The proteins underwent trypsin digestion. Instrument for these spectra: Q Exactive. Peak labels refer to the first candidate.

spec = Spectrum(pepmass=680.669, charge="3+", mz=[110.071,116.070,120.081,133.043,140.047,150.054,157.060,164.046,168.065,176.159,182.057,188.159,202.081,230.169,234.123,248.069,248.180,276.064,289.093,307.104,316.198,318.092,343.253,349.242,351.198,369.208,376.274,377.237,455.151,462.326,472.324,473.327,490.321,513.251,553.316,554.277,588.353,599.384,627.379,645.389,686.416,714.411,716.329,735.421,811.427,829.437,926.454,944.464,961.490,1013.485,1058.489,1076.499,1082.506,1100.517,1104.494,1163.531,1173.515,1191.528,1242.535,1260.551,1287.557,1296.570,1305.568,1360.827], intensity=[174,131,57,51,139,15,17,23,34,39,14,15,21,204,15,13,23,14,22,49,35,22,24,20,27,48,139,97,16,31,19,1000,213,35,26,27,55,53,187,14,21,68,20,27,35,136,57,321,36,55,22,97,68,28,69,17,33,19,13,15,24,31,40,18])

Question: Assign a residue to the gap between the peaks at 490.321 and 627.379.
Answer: For a gap of 137.058, the match is histidine (H), with residue mass 137.059.

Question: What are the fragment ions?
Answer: 110.071 -> immonium H; 120.081 -> immonium F; 133.043 -> immonium C(cam); 202.081 -> internal-SN; 230.169 -> intact tag; 248.069 -> internal-C[Carbamidomethyl]S; 276.064 -> internal-DC[Carbamidomethyl]; 318.092 -> internal-SDD; 349.242 -> a1; 376.274 -> y1; 377.237 -> b1; 455.151 -> internal-HSDD; 462.326 -> a2; 473.327 -> y2; 490.321 -> b2; 588.353 -> y3; 599.384 -> a3; 627.379 -> b3; 686.416 -> a4; 714.411 -> b4; 735.421 -> y4; 811.427 -> b5-H2O; 829.437 -> b5; 926.454 -> b6-H2O; 944.464 -> b6; 1076.499 -> a7; 1104.494 -> b7; 1163.531 -> a8; 1173.515 -> b8-H2O; 1191.528 -> b8; 1287.557 -> b9-H2O; 1305.568 -> b9

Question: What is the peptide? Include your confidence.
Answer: [TMT6plex]-FIHSDDC[Carbamidomethyl]SNFDPK[TMT6plex]
Confidence: 99%

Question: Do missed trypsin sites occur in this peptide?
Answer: None present.

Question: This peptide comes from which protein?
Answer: Uncharacterized protein (NEMVEDRAFT_v1g78986, A7RES2), residues 77 to 89.

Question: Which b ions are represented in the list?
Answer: b1, b2, b3, b4, b5, b6, b7, b8 and b9.